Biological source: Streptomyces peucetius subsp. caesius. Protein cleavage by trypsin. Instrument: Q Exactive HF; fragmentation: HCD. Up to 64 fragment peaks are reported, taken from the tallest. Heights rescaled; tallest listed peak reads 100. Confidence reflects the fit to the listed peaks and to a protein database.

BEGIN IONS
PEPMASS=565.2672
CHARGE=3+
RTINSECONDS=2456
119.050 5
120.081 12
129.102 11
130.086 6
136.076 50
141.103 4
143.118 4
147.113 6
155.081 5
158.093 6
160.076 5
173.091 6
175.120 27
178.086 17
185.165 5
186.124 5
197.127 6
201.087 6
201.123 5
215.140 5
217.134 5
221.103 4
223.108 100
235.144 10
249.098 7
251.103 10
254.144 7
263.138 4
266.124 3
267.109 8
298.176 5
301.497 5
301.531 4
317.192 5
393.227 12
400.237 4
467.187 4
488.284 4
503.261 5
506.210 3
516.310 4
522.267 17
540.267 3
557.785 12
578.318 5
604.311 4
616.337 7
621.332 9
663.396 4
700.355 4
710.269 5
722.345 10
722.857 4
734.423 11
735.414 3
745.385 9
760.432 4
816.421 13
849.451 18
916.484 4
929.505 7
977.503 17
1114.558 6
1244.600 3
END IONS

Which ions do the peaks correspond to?
223.11 a2; 136.08 imm Y; 175.12 y1; 849.45 y7; 522.27 y4; 977.50 y8; 393.23 y3; 557.79 y9^2+; 120.08 imm F; 734.42 y6; 722.35 y12^2+; 251.10 b2; 621.33 y5; 267.11 internal-EH; 249.10 internal-EH-H2O; 201.09 internal-AE; 158.09 y1-NH3; 173.09 internal-AE-CO; 1114.56 y9; 467.19 internal-AEEH; 604.31 y5-NH3; 266.12 internal-HQ

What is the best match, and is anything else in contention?
- SYAEEHQDLVEAFR (confidence 0.99)

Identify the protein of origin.
GntR family transcriptional regulator (OGH68_09595, A0ABY6I414), residues 173 to 186.

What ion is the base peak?
m/z: 223.108 | Ion: a2 | Description: the first 2 residues (SY), charge 1+, minus CO